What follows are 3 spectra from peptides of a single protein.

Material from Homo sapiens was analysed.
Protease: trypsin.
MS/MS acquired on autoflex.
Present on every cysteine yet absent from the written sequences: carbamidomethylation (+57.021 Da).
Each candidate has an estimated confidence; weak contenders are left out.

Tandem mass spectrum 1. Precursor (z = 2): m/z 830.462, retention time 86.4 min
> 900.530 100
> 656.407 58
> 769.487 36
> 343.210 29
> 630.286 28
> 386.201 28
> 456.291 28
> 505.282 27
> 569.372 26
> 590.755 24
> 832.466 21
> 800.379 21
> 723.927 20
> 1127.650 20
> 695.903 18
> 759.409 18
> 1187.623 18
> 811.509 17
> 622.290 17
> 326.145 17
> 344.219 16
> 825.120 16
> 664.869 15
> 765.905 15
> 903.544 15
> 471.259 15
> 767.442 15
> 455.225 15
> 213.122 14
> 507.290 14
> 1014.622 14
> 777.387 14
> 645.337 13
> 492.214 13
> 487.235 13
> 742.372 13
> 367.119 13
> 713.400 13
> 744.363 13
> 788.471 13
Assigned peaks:
- y3, 343.210
- b5, 386.201
- y4, 456.291
- y5, 569.372
- b7-NH3, 630.286
- y6, 656.407
- y12-NH3++, 664.869
- y7, 769.487
- y8, 900.530
- y10, 1127.650
- b12-NH3, 1187.623
Shortlist: {"LGSGAFNLMLSLLPAR": 0.99}

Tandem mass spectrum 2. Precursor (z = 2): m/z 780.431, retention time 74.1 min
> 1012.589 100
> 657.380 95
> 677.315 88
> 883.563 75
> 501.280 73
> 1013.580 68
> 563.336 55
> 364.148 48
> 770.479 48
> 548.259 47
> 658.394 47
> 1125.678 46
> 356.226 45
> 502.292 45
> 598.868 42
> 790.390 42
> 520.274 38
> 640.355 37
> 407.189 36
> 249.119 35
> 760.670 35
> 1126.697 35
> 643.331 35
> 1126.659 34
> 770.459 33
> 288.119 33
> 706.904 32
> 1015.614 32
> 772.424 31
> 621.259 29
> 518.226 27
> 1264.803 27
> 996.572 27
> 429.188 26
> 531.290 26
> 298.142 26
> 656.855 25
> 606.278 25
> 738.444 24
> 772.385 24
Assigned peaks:
- b2, 249.119
- TDA internal, 288.119
- b3, 364.148
- y4, 501.280
- y9++, 563.336
- y10++, 598.868
- y5-NH3, 640.355
- y5, 657.380
- b6, 677.315
- y12++, 706.904
- y6, 770.459
- b7-H2O, 772.385
- b7, 790.390
- y7, 883.563
- y8, 1012.589
- y9, 1125.678
Shortlist: {"FTDALELLRPWAK": 0.99}

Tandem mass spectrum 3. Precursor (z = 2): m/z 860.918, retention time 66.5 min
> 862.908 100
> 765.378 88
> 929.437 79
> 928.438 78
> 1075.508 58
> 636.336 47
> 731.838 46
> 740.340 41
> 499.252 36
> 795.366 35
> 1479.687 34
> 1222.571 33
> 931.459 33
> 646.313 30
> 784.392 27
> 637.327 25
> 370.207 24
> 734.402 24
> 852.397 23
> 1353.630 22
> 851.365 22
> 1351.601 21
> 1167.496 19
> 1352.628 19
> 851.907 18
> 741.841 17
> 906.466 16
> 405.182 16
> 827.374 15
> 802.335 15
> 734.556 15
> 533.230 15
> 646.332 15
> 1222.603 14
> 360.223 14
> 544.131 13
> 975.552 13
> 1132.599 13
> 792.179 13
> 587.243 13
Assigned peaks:
- y4, 360.223
- b3, 370.207
- b4, 499.252
- QQEF internal, 533.230
- y6, 636.336
- b5, 646.313
- y12-NH3++, 731.838
- y12++, 740.340
- y7, 765.378
- y13-H2O++, 795.366
- prec-H2O++, 851.907
- prec-NH3++, 852.397
- y8, 928.438
- y8 iso1, 929.437
- y9, 1075.508
- y10, 1222.571
- y11, 1351.601
- y12, 1479.687
Shortlist: {"LQQEFFYEFEGGVK": 0.99}

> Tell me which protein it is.
Tetratricopeptide repeat protein 39B (TTC39B, Q5VTQ0).

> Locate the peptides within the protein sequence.
FTDALELLRPWAK (151-163), LQQEFFYEFEGGVK (289-302), LGSGAFNLMLSLLPAR (303-318).

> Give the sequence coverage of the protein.
They cover 6% of the protein, 43 of its 682 residues.